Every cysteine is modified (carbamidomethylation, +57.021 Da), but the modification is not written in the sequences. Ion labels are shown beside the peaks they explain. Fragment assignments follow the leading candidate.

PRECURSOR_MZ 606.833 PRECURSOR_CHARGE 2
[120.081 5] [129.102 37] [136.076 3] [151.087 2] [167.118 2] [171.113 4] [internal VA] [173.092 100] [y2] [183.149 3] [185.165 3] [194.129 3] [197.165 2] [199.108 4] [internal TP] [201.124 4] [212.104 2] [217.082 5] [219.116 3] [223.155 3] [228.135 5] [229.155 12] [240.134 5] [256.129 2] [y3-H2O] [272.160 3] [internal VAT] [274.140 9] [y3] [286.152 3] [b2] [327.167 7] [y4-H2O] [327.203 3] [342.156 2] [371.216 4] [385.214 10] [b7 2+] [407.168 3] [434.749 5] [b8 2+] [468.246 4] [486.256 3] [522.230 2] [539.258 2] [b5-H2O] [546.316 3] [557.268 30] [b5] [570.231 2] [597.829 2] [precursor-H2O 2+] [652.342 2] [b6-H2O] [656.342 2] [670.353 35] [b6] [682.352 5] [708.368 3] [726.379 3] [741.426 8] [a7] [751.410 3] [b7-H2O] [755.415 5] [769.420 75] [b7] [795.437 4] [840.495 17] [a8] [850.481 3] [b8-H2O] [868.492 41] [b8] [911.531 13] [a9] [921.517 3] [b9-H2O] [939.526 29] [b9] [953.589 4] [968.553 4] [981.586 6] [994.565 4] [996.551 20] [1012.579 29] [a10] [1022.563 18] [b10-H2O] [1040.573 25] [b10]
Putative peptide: ERGVDIVVATPG (99%)
Modified residues: none
Matched intensity: 72%
Cleavages seen: 7 of 11
Source protein: RNA helicase (ddx-17, Q9XUW5)
Precursor neutral mass: 1211.651 Da
Peptide ends: one end was not made by the enzyme
Order not shown by the fragments: E1-R2, G3-D5, P11-G12

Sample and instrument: The origin of the sample is Caenorhabditis elegans. The sample: strain: syp-4::ha(ie29); gfp::cosa-1(meIs8); genotype: HA-tagged SYP-4, GFP-tagged COSA-1; material: meiotic nuclei from germline; time: young adult (48 hours after L1); medium: peptone-enriched nematode growth medium with E. coli OP50; treatment: bait: anti-HA antibody (SYP-4::HA); extract: anti-HA immunoprecipitation, in-gel digestion. The digestion used chymotrypsin.